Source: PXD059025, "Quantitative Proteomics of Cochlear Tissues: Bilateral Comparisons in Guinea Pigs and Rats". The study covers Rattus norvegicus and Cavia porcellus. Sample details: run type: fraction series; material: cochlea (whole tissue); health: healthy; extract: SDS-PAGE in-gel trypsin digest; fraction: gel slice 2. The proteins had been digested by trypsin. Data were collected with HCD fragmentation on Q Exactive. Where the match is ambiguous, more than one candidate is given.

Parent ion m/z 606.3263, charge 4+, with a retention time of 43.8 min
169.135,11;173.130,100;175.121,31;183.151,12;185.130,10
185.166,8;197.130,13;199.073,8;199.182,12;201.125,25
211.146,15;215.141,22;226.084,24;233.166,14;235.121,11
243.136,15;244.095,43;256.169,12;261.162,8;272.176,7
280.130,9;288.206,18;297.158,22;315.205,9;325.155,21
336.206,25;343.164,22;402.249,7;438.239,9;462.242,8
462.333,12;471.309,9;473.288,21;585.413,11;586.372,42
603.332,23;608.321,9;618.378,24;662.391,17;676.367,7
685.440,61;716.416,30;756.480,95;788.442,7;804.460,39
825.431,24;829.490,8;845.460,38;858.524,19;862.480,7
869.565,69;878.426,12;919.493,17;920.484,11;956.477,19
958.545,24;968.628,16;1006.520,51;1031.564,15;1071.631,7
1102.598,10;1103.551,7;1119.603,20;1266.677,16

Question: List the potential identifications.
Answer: SIVVHPTAGYMFLSDWFRPAK
P(correct): 99%

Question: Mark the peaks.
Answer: a2+ = 173.130, y8+ = 1006.520, y6+ = 804.460, b7-H2O+ = 716.416, b2+ = 201.125, int. VVH = 336.206, y5+ = 618.378, y9+ = 1119.603, y7+ = 919.493, y10+ = 1266.677, y4+ = 471.309, y3+ = 315.205, b9+ = 862.480
Looks chimeric with: ENVLAVLANIR, 2+, precursor 606.37. Ions: y1+ = 175.121, b2+ = 244.095, y2+ = 288.206, b3+ = 343.164, y3+ = 402.249, y4+ = 473.288, y5+ = 586.372, y6+ = 685.440, y7+ = 756.480, y8+ = 869.565, y9+ = 968.628